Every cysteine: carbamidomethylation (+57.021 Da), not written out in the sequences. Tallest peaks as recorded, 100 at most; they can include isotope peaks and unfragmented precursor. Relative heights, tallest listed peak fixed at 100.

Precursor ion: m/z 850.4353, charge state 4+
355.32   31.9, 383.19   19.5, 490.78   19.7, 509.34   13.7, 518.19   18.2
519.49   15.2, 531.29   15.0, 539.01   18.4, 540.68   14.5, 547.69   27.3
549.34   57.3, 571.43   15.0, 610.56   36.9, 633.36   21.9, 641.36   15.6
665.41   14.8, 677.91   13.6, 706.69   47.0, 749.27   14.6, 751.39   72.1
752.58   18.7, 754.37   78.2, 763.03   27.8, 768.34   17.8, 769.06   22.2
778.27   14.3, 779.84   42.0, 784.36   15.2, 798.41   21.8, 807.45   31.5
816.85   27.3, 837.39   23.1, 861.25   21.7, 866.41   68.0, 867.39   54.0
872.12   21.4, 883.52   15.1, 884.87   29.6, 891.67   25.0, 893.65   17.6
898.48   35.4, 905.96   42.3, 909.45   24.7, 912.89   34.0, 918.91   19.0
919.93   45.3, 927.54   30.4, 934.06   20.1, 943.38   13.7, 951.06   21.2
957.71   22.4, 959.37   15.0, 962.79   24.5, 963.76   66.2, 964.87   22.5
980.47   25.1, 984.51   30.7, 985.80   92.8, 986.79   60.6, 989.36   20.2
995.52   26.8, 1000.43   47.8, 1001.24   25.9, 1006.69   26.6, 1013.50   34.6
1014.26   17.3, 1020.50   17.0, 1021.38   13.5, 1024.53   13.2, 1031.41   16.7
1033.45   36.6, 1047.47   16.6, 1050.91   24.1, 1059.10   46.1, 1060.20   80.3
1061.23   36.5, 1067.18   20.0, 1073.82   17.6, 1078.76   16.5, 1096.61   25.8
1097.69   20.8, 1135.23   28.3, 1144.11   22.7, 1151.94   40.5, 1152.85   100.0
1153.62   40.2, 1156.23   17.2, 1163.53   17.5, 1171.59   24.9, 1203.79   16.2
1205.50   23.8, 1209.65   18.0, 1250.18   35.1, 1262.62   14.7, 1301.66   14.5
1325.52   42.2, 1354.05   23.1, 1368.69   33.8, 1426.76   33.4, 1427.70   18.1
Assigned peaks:
- b4, 383.19
- y4-H2O, 531.29
- y4, 549.34
- y6, 751.39
- y6 M+1, 752.58
- y7, 866.41
- y24³⁺, 963.76
- y17²⁺, 985.80
- b9, 995.52
- y18²⁺, 1059.10
- b10, 1096.61
- b10 M+1, 1097.69
- y19²⁺, 1151.94
- y11-NH3, 1262.62
- y12, 1426.76
- y12 M+1, 1427.70
Sequences that fit:
- LGIVKPWNSTWFANTKEFADNLDSDFKVR | 0.99
PTMs: none; Molecular formula: C157H232N40O45; Calculated mass: 3397.7095 Da; Precursor error: +0.8 ppm; Matched intensity: 22%; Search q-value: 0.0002

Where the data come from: The peptides come from proteins digested with trypsin. The fragmentation method was CID, and the measurements were made on LTQ Orbitrap Elite. Fragments were measured at unit resolution, so match them within 0.5 m/z.